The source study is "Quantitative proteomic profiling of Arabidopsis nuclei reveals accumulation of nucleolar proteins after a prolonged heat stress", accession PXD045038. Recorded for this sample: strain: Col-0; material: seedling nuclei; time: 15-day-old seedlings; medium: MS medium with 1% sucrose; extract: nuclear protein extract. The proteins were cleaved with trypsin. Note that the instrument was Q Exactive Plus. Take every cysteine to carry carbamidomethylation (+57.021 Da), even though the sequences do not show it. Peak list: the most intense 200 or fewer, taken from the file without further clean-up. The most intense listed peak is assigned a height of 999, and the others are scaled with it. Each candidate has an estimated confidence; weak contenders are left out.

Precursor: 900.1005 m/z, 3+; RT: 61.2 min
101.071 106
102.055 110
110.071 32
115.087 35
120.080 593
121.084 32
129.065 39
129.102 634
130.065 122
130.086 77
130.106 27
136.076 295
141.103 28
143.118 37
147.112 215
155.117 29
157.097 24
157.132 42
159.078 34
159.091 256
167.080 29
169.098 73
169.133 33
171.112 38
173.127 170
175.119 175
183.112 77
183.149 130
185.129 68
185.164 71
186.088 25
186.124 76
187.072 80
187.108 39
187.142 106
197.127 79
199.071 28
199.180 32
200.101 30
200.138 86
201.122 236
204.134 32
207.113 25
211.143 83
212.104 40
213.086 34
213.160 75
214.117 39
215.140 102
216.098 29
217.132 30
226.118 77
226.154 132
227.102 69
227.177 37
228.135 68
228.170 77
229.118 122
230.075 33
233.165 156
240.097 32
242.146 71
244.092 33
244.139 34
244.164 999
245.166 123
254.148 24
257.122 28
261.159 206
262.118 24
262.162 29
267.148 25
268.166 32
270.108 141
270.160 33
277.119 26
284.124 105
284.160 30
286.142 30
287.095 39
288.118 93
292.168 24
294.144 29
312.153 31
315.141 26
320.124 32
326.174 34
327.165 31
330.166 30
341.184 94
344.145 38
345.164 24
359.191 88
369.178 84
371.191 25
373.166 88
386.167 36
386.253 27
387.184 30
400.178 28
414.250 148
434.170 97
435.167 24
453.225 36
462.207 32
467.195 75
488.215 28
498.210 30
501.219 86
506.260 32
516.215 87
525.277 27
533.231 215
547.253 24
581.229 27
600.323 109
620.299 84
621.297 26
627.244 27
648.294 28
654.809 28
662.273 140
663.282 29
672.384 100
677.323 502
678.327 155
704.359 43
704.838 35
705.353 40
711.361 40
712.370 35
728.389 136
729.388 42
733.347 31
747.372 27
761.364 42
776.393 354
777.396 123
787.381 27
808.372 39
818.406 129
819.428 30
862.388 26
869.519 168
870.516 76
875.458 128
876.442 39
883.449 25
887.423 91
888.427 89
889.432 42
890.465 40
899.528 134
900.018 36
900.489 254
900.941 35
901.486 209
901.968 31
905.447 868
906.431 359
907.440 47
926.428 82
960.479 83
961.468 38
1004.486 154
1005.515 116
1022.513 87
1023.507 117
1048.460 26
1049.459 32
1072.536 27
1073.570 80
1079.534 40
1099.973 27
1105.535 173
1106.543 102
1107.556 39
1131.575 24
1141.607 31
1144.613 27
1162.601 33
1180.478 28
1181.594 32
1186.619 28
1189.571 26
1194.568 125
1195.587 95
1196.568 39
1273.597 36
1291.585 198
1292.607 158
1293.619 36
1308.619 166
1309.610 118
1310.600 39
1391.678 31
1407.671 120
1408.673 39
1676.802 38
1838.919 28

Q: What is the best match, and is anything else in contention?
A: KVWWQFFGDNVGETVEVGNFDPK, 99%

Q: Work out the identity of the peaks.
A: imm. Q (101.071), imm. E (102.055), imm. F (120.080), imm. F M+1 (121.084), y1-H2O (129.102), y1-NH3 (130.086), y1-H2O M+1 (130.106), y1 (147.112), int. VG (157.097), imm. W (159.091), int. TV-CO (173.127), int. TV-H2O (183.112), int. NV-CO (186.124), int. GE (187.072), int. TV (201.122), b2-NH3 (211.143), int. DP (213.086), int. NV (214.117), y2-H2O (226.154), b2 (228.170), int. VE (229.118), int. DN (230.075), y2 (244.164), y2 M+1 (245.166), int. NF (262.118), int. GET-H2O (270.108), int. GDN (287.095), int. GET (288.118), int. FGD (320.124), y6-H2O^2+ (330.166), y3-H2O (341.184), y3 (359.191), int. WW (373.166), int. GDNV (386.167), a3 (386.253), int. VGET (387.184), b3 (414.250), y8^2+ (453.225), int. WWQ (501.219), y4 (506.260), b4 (600.323), y5 (620.299), y5 M+1 (621.297), int. WWQF (648.294), b10^2+ (654.809), y6 (677.323), y6 M+1 (678.327), b11^2+ (704.359), b5-NH3 (711.361), b5-NH3 M+1 (712.370), b5 (728.389), b5 M+1 (729.388), y7 (776.393), y7 M+1 (777.396), b6 (875.458), y8-H2O (887.423), y8-H2O M+1 (888.427), y8-H2O M+2 (889.432), y8 (905.447), y9 (1004.486), b7-NH3 (1005.515), b7 (1022.513), b8 (1079.534), y10 (1105.535), y10 M+1 (1106.543), b9 (1194.568), y12-H2O (1273.597), b10-NH3 (1291.585), b10 (1308.619), b11 (1407.671), b11 M+1 (1408.673), y16 (1676.802)

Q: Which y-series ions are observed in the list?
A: y1, y2, y3, y4, y5, y6, y7, y8, y9, y10 and y16.